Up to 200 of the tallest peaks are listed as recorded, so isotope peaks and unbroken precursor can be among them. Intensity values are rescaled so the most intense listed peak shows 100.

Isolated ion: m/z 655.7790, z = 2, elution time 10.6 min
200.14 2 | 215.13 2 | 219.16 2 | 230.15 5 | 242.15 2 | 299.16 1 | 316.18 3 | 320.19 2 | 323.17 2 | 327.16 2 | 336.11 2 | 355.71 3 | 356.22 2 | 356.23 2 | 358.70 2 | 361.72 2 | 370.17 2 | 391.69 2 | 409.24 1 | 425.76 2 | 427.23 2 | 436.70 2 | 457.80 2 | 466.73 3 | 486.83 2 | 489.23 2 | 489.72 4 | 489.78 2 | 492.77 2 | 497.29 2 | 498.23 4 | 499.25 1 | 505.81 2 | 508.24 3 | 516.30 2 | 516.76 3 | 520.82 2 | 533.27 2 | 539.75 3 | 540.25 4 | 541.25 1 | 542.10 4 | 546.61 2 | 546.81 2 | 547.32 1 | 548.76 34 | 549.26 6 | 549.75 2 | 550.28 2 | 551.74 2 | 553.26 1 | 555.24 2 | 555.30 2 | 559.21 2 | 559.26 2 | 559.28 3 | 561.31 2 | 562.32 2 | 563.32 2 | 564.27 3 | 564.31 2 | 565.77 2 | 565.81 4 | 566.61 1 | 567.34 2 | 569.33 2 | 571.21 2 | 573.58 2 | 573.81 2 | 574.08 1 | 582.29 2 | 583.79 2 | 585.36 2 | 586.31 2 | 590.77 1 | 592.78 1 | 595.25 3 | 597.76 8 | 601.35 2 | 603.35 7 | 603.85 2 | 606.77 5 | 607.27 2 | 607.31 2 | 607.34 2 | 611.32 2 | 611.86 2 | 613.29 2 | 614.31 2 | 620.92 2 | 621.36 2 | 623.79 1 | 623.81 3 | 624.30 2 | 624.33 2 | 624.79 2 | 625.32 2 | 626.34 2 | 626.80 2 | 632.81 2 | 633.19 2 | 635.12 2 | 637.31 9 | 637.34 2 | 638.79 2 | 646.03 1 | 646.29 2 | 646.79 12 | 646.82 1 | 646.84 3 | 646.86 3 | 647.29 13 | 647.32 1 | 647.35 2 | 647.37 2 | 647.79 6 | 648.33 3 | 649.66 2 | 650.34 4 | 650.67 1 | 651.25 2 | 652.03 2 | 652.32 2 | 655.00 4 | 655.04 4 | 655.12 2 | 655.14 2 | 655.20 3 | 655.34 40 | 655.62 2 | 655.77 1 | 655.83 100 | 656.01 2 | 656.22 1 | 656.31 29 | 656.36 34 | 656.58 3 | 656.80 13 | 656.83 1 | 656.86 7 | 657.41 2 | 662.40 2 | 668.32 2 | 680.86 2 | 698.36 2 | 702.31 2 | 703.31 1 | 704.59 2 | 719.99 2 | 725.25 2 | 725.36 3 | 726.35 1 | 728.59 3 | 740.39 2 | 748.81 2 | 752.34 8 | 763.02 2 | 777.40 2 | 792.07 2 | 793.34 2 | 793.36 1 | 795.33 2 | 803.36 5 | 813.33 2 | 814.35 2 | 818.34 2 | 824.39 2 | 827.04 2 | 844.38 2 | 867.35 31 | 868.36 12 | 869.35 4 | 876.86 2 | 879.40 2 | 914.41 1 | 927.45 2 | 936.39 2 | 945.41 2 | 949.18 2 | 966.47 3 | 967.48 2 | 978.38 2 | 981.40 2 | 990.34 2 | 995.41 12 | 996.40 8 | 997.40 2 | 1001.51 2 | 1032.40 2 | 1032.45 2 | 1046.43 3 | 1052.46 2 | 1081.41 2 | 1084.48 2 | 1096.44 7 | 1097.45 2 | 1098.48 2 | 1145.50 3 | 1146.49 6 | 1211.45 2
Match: VDTQDDDRSIM(+15.99)
Conf.: 99%
Elemental formula: C50H83N15O24S
Calculated mass: 1309.5456 Da
Error: -1.6 ppm
Matched intensity: 21%
Organism: Homo sapiens
Measured neutral mass: 1309.543 Da
Peptide ends: one end was not made by the enzyme
Fragment annotation: 215.13: b2+; 316.18: b3+; 427.23: b4-NH3+; 498.23: y8++; 516.76: b9++; 539.75: y9-H2O++; 548.76: y9++; 559.28: b5+; 637.31: y5+; 646.79: prec-H2O++; 752.34: y6+; 867.35: y7+; 868.36: y7+ M+1; 945.41: b8+; 995.41: y8+; 996.40: y8+ M+1; 1032.40: b9+; 1096.44: y9+; 1097.45: y9+ M+1; 1145.50: b10+; 1211.45: y10+

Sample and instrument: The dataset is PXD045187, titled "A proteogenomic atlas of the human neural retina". Organism of origin: Homo sapiens. The sample: material: neural retina; clinical group: healthy (no visual impairment). The enzyme used for digestion was chymotrypsin. The instrument in this experiment was timsTOF Pro 2. MS2 resolution: low (0.5 m/z tolerance).